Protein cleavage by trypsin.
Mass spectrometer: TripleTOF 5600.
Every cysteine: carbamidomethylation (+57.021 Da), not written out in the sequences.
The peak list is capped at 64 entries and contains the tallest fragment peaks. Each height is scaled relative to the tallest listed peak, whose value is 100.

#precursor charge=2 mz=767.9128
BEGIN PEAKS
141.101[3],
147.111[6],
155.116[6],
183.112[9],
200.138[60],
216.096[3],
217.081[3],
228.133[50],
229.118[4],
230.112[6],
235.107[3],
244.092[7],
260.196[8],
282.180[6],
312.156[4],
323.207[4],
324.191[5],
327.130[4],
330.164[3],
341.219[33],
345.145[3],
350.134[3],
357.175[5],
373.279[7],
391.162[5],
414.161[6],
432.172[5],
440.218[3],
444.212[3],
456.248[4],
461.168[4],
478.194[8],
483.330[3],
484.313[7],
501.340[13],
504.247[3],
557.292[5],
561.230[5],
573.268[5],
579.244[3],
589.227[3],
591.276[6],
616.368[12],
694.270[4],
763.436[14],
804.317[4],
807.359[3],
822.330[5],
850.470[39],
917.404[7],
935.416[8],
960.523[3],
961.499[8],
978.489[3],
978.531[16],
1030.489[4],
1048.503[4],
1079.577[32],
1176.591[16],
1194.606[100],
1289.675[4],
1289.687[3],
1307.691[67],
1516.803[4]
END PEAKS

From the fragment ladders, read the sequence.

The neutral mass is 1533.811 Da for the 2+ precursor at m/z 767.9128.

In the y series, reading runs from the C-terminus and begins at water plus a proton (19.018):
y1 147.111: +128.093 = K
y2 260.196: +113.085 = L/I
y3 373.279: +113.083 = L/I
y4 501.340: +128.061 = Q
y5 616.368: +115.028 = D
y6 763.436: +147.068 = F
y7 850.470: +87.034 = S
y8 978.531: +128.061 = Q
y9 1079.577: +101.046 = T
y10 1194.606: +115.029 = D
y11 1307.691: +113.085 = L/I
How far from the last y ion to MH+? 227.13 = perhaps A + R, or L/I + N, or Q + V (order unknown)

b ladder (N-terminus first), start = proton (1.007):
b2 228.133: +227.126 = perhaps A + R, or L/I + N, or Q + V (order unknown)
b3 341.219: +113.086 = L/I
b4 456.248: +115.029 = D
b5 557.292: +101.044 = T

Sequence with mass gaps: (227.126 Da)LDTQSFDQLLK. Mass does not tell L from I, so L stands for either.

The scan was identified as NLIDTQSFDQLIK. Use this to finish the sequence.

227.126 Da is NL, whose residues add up to 227.127.
The peptide's calculated mass is 1533.804 Da.

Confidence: very high, 99%
Assignments: 147.111 [y1]; 200.138 [a2]; 216.096 [internal QS]; 217.081 [internal DT]; 228.133 [b2]; 229.118 [internal ID]; 230.112 [internal TQ]; 235.107 [internal SF]; 244.092 [internal DQ]; 260.196 [y2]; 312.156 [internal IDT-H2O]; 323.207 [b3-H2O]; 324.191 [b3-NH3]; 330.164 [internal IDT]; 341.219 [b3]; 350.134 [internal SFD]; 357.175 [internal DQL]; 373.279 [y3]; 391.162 [internal FDQ]; 432.172 [internal DTQS]; 456.248 [b4]; 478.194 [internal QSFD]; 483.330 [y4-H2O]; 484.313 [y4-NH3]; 501.340 [y4]; 504.247 [internal FDQL]; 557.292 [b5]; 616.368 [y5]; 763.436 [y6]; 850.470 [y7]; 960.523 [y8-H2O]; 961.499 [y8-NH3]; 978.531 [y8]; 1079.577 [y9]; 1176.591 [y10-H2O]; 1194.606 [y10]; 1289.675 [y11-H2O]; 1307.691 [y11]